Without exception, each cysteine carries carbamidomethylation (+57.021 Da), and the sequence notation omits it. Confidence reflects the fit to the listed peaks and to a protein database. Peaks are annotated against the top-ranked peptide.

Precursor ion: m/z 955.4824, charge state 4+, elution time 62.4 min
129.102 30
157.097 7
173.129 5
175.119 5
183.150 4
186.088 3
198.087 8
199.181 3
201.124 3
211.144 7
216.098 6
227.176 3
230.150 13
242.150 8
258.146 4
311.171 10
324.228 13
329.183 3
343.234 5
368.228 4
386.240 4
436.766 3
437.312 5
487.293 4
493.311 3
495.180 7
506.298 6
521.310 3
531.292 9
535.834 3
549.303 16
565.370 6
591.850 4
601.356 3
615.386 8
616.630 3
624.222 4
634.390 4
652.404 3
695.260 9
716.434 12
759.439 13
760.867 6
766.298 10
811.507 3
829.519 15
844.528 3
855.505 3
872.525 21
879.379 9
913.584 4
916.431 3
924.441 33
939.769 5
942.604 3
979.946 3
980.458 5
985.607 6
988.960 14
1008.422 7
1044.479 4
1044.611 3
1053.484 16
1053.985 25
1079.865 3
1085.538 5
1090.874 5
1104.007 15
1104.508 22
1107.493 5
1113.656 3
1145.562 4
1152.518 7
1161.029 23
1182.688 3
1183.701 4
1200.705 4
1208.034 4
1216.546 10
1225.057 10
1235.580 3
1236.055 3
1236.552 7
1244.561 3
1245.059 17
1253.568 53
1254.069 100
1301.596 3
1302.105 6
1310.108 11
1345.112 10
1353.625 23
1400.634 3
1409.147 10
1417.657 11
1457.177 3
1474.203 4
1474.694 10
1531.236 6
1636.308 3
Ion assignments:
* 1254.069 = y21++ isotope
* 1253.568 = y21++
* 924.441 = y15++
* 129.102 = a1+
* 1053.985 = y17++ isotope
* 1161.029 = y19++
* 1353.625 = y23++
* 1104.508 = y18++ isotope
* 872.525 = b7+
* 1245.059 = y21-NH3++
* 549.303 = b4+
* 1053.484 = y17++
* 1104.007 = y18++
* 988.960 = y16++
* 759.439 = b6+
* 230.150 = a2+
* 324.228 = int(PLL)
* 1417.657 = y24++
* 1310.108 = y22++
* 1345.112 = y23-NH3++
* 311.171 = int(LQS-H2O)
* 1216.546 = y20-NH3++
* 1474.694 = y25++ isotope
* 1409.147 = y24-NH3++
* 766.298 = y6+
* 1225.057 = y20++
* 879.379 = y7+
* 695.260 = y5+
* 531.292 = b4-H2O+
* 242.150 = int(LQ)
* 198.087 = int(QS-H2O)
* 495.180 = y3+
* 1152.518 = y19-NH3++
* 1008.422 = y8+
* 211.144 = int(PL)
* 157.097 = b1+
* 985.607 = b8+
* 760.867 = y12++
* 1302.105 = y22-NH3++ isotope
* 216.098 = int(QS)
* 565.370 = int(PLLLQ)
* 980.458 = y16-NH3++
* 1107.493 = y9+
* 1090.874 = y28+++
* 175.119 = y1+
* 173.129 = int(SI-CO)
* 437.312 = int(PLLL)
* 591.850 = b10-H2O++
* 1474.203 = y25++
* 258.146 = b2+
* 1044.479 = y17-H2O++
* 368.228 = b3-H2O+
* 624.222 = y4+
* 1200.705 = b10+
* 487.293 = int(YPLL)
* 386.240 = b3+
* 183.150 = int(PL-CO)
* 436.766 = b7++
* 1244.561 = y21-H2O++
* 329.183 = int(LQS)
* 199.181 = int(LL-CO)
* 493.311 = b8++
* 227.176 = int(LL)
* 616.630 = y15+++
* 1182.688 = b10-H2O+
* 186.088 = int(GQ)
* 652.404 = int(PLLLQS)
* 201.124 = int(SI)
* 521.310 = a4+
* 855.505 = b7-NH3+
* 1301.596 = y22-NH3++
* 1235.580 = y10+
* 844.528 = a7+
Top hit: (carb)-LTKYPLLLQSIGQNTEEPTEREKVELAAECCR
How sure: 99%
PTMs: carbamylation on the N-terminus; Molecular formula: C162H268N46O56S2; Theoretical neutral mass: 3817.8979 Da; Precursor mass error: +0.7 ppm; Species: Homo sapiens; Measured neutral mass: 3817.900 Da

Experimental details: Sample from Homo sapiens. The sample: clinical group: histologically normal; time: adult; material: natural killer cells; extract: basic reversed-phase peptide fractionation; method: basic reversed-phase fractionation, LTQ Orbitrap Elite; fraction: 26. The protein sample was treated with trypsin for digestion. Fragmented using HCD.